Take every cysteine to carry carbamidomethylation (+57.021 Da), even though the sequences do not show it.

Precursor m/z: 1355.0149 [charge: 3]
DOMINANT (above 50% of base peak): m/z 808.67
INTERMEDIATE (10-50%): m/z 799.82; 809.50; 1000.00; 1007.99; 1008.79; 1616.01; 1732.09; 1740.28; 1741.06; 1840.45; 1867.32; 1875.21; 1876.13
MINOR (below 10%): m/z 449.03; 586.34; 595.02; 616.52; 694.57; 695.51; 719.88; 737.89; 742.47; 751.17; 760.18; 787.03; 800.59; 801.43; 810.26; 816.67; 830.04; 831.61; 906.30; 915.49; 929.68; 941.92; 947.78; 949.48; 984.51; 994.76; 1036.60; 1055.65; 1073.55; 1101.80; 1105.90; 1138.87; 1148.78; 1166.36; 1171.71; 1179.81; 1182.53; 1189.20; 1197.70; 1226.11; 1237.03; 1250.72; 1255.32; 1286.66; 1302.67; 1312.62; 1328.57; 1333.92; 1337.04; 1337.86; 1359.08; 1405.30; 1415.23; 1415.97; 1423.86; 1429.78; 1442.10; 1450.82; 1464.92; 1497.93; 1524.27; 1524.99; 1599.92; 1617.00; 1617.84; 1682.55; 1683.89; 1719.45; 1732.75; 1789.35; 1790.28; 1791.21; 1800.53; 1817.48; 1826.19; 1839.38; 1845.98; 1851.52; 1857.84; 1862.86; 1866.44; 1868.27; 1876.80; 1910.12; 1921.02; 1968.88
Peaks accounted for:
- 929.68: y(9)
- 831.61: b(7)
- 808.67: b(14)++
- 1189.20: b(21)++
- 1450.82: b(27)++
- 1740.28: b(32)++
- 1875.21: b(35)++ +VVA
- 1171.71: b(10)-NH3
- 1599.92: b(14)-NH3
Suggested sequence: NTMTRRAVEQ[+0.9840]AELN[+0.9840]GLNDFLTGPNAIAFSTEDVVAPAK - 0.30; else N[+0.9840]TMTRRAVEQAELN[+0.9840]GLNDFLTGPNAIAFSTEDVVAPAK - 0.25; else NTMTRRAVEQAELN[+0.9840]GLN[+0.9840]DFLTGPNAIAFSTEDVVAPAK - 0.05; else NTMTRRAVEQAELN[+0.9840]GLNDFLTGPN[+0.9840]AIAFSTEDVVAPAK - 0.05
Localization is not certain.
Neutral mass: 4062.023 Da

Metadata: Sample from Bacillus subtilis subsp. subtilis str. 168. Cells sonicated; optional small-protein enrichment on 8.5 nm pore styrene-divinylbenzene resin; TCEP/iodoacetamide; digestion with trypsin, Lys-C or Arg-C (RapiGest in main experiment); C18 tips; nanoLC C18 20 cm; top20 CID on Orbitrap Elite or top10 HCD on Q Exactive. Recorded for this sample: strain: 168 trp+; material: cells (intracellular proteins); extract: Lys-C digest; method: LTQ Orbitrap Elite, CID. Peptides were generated by digestion with trypsin. These are CID spectra. Fragment tolerance: 0.5 m/z.